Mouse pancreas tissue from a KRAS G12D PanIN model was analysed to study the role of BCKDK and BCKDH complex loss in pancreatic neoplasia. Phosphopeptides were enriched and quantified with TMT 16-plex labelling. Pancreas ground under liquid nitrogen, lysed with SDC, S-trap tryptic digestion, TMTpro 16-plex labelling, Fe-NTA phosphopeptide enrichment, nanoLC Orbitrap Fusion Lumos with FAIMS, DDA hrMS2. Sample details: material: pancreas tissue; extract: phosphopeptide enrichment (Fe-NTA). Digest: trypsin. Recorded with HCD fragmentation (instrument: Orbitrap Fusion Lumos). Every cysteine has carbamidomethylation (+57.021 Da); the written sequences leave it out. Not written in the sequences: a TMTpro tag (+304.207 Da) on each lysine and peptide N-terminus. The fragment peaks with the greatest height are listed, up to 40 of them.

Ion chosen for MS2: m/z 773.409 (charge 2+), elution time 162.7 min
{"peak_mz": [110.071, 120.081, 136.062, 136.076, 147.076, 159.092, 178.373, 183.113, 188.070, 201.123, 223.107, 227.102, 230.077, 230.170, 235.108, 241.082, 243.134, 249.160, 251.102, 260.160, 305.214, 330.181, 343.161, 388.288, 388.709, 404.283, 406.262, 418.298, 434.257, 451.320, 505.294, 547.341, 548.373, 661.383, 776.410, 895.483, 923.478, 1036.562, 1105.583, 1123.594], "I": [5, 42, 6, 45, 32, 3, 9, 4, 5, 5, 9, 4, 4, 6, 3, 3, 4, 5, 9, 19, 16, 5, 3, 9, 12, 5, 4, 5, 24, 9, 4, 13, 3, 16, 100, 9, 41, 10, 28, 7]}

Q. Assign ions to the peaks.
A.
- 147.076: y1+
- 260.160: y2+
- 434.257: b1+
- 547.341: b2+
- 661.383: b3+
- 776.410: b4+
- 923.478: b5+
- 1036.562: b6+
- 1123.594: b7+
- 243.134: y2-NH3+
- 1105.583: b7-H2O+
- 406.262: a1+
- 895.483: a5+
- 183.113: int IS-H2O
- 201.123: int IS
- 223.107: int SY-CO
- 230.077: int ND
- 251.102: int SY
- 343.161: int LND
- 120.081: Imm-F
- 136.076: Imm-Y
- 305.214: whole tag

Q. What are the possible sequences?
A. ELNDFISYLQ
Assignment confidence: very strong, 99%